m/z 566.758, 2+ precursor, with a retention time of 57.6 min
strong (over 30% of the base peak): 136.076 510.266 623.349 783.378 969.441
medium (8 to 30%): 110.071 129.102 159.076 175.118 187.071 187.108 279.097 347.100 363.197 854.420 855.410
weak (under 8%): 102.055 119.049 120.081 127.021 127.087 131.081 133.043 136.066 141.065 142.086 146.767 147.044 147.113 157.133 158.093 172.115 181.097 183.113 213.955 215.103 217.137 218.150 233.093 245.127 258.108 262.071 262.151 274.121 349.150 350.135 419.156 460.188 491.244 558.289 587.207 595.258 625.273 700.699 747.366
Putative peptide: YN[Deamidated]AC[Carbamidomethyl]IFTSR
Estimated probability: 0.99
Modified residues: deamidation on N2 and carbamidomethylation on C4
Calculated monoisotopic mass: 1131.5019 Da
Share of listed intensity explained: 73%
Organism: Drosophila melanogaster
Assigned peaks:
* 120.08 = immonium F
* 133.04 = immonium C(cam)
* 136.08 = immonium Y
* 158.09 = y1-NH3
* 159.08 = N[Deamidated]A-CO internal
* 175.12 = y1
* 187.07 = N[Deamidated]A internal
* 245.13 = y2-NH3
* 262.07 = b2-NH3
* 262.15 = y2
* 274.12 = C[Carbamidomethyl]I internal
* 279.10 = b2
* 347.10 = N[Deamidated]AC[Carbamidomethyl] internal
* 350.14 = b3
* 363.20 = y3
* 460.19 = N[Deamidated]AC[Carbamidomethyl]I internal
* 510.27 = y4
* 623.35 = y5
* 783.38 = y6
* 854.42 = y7
* 969.44 = y8

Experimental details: Sample organism: Drosophila melanogaster. Sample conditions: strain: w1118; material: sperm from seminal vesicles; time: 7 days old; medium: cornmeal medium. Proteolysis was carried out with trypsin. MS/MS acquired on Q Exactive.